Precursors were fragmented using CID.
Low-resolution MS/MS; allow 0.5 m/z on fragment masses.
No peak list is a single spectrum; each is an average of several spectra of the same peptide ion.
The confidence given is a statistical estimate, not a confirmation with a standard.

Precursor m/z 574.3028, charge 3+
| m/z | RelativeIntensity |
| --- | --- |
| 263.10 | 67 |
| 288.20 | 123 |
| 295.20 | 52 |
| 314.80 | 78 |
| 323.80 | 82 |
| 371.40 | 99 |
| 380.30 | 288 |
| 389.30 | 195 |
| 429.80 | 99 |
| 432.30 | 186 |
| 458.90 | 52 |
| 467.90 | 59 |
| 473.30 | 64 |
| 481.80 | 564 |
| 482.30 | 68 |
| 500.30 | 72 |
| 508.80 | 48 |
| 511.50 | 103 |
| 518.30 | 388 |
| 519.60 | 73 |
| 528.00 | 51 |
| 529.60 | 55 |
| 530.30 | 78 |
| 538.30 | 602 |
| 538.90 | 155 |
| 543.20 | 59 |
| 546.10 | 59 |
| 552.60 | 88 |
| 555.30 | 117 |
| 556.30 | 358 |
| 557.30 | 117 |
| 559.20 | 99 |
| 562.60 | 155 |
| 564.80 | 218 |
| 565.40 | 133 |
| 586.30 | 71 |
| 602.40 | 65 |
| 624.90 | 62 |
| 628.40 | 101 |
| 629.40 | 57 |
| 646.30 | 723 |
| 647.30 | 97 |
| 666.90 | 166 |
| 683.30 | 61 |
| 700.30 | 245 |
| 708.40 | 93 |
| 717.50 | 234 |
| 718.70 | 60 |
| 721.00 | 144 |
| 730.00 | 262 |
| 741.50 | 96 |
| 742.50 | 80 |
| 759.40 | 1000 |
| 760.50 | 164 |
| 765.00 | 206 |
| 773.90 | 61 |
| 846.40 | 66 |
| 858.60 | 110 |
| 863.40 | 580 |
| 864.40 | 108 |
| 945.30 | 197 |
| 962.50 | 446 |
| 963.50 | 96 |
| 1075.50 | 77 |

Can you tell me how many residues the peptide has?
Length: 14 residues.

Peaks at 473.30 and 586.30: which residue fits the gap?
The two peaks differ by 113.00; this matches leucine or isoleucine (L/I), residue mass 113.08.

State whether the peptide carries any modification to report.
Yes, record oxidation on M2.

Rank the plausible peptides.
DM[+15.9949]PLLNYVIQETLR (very strong)

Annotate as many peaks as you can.
263.10 b2, 288.20 y2, 323.80 y5++, 380.30 y6++, 389.30 y3, 429.80 y7++, 432.30 b7++, 473.30 b4, 481.80 b8++, 500.30 y4-H2O, 511.50 y8++, 518.30 y4, 538.30 b9++, 586.30 b5, 602.40 b10++, 624.90 y10++, 628.40 y5-H2O, 646.30 y5, 647.30 y5 M+1, 666.90 b11++, 683.30 b6-NH3, 700.30 b6, 708.40 b12-H2O++, 717.50 b12++, 721.00 y12-H2O++, 730.00 y12++, 741.50 y6-H2O, 759.40 y6, 760.50 y6 M+1, 765.00 b13-H2O++, 773.90 b13++, 846.40 b7-NH3, 858.60 y7, 863.40 b7, 864.40 b7 M+1, 962.50 b8, 963.50 b8 M+1, 1075.50 b9

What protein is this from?
Lanosterol 14-alpha demethylase erg11 (erg11, Q09736), residues 335 to 348.